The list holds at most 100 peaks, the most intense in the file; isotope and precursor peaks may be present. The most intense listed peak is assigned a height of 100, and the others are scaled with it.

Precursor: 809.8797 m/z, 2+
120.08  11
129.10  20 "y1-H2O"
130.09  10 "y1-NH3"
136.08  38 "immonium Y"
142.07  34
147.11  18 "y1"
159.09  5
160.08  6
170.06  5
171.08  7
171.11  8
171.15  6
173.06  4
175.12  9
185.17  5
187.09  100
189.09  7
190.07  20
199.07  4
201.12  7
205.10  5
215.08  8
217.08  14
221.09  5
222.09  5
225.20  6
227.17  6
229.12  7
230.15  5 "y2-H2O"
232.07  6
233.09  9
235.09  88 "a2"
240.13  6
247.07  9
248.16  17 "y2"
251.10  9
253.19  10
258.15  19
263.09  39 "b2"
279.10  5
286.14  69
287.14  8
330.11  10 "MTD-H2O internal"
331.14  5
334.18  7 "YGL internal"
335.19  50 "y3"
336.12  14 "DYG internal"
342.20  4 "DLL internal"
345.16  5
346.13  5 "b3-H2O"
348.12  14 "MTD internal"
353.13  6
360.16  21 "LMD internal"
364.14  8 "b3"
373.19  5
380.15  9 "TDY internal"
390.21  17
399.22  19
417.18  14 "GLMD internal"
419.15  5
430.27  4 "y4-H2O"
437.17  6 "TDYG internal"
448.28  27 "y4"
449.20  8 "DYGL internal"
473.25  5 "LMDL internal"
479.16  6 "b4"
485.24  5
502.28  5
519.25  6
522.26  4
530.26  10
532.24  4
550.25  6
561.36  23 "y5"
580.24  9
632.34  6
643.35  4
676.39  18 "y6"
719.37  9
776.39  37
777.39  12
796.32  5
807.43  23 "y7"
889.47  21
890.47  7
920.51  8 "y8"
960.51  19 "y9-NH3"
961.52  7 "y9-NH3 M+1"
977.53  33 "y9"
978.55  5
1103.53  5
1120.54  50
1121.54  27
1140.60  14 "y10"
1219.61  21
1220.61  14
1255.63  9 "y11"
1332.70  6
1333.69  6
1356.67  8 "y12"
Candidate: MMTDYGLMDLLSTK (firm)
Bond coverage: 12 of 13
From protein: Oligoendopeptidase F, putative (TDE_2738, Q73J38)
Residues: 320-333
Order not fixed by the main ion series: none
Probably mixed in: DGILVC(cam)ALGSLESAGR, charge 2, m/z 809.42; its peaks: 173.06: b2 | 175.12: y1 | 286.14: b3 | 390.21: y4 | 399.22: b4 | 519.25: y5 | 632.34: y6 | 719.37: y7 | 776.39: y8 | 889.47: y9 | 1120.54: y11 | 1219.61: y12 | 1332.70: y13

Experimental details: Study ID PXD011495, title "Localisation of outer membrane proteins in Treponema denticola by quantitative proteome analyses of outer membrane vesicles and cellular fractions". The sample was taken from Treponema denticola ATCC 35405. Sample conditions: strain: ATCC 35405. Digestion of the proteins employed trypsin. Which instrument? Q Exactive.